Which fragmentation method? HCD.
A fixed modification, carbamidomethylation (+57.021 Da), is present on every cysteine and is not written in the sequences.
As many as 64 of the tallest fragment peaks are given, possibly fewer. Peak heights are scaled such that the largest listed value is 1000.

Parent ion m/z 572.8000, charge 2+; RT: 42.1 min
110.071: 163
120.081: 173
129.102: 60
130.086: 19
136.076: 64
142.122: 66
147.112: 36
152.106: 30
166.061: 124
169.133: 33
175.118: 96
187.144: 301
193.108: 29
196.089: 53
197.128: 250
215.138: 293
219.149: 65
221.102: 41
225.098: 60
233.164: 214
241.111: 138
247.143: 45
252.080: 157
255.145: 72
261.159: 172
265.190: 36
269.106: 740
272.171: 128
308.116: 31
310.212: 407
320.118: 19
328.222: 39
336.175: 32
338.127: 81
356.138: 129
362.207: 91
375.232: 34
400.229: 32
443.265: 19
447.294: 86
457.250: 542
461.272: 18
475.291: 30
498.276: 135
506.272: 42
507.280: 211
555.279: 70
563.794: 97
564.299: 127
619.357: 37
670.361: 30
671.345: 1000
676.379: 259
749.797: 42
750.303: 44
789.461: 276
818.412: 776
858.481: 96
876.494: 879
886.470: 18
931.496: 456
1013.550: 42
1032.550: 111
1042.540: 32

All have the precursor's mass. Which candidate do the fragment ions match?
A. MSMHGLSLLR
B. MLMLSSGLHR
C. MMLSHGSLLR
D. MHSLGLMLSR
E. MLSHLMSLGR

Option D.

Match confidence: 99%
Matched peaks:
ion	m/z
y8	876.494
b2	269.106
y7	789.461
y6	676.379
y9 2+	507.280
immonium H	110.071
a2	241.111
y9-H2O 2+	498.276
b3	356.138
precursor-H2O 2+ isotope	564.299
precursor-H2O 2+	563.794
y1	175.118
y8-H2O	858.481
b3-H2O	338.127
y9	1013.550
y4	506.272
y5	619.357
y3	375.232